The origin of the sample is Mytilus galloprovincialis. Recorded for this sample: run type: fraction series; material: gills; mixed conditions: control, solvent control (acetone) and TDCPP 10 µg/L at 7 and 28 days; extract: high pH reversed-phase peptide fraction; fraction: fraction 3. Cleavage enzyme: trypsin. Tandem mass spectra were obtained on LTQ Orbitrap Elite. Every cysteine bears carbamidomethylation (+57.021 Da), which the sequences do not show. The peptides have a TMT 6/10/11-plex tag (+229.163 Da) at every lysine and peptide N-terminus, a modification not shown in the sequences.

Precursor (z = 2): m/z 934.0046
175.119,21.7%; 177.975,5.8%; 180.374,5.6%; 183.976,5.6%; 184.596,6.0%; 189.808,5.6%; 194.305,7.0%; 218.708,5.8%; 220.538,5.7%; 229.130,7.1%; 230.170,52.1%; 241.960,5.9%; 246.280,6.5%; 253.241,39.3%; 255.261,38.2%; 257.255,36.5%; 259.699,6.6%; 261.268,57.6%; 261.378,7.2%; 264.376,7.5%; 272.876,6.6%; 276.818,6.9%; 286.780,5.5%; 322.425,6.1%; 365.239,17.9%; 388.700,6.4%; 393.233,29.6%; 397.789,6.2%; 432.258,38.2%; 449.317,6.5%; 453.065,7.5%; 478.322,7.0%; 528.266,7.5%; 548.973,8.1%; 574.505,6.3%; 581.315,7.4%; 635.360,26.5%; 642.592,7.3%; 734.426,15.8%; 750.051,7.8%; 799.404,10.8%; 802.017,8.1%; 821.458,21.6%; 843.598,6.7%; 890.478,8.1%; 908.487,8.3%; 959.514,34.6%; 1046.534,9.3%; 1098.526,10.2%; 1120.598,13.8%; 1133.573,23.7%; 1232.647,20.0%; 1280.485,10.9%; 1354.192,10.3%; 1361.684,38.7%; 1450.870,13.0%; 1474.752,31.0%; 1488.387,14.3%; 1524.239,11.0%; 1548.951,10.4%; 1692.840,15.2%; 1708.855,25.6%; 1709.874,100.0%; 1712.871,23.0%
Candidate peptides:
1. YIEVSSP[Oxidation]VISDSVAR (75%)
2. another sequence or form (25%)
Precursor neutral mass: 1865.995 Da
Ions assigned: 175.119 (y1), 432.258 (y4), 959.514 (y9), 1046.534 (y10), 1133.573 (y11), 1232.647 (y12), 1361.684 (y13), 1474.752 (y14), 393.233 (b1), 635.360 (b3), 734.426 (b4), 821.458 (b5), 908.487 (b6), 1120.598 (b8), 229.130 (y2-NH3), 890.478 (b6-H2O), 365.239 (a1), 478.322 (a2), 528.266 (int. P[Oxidation]VISD), 230.170 (tag ion)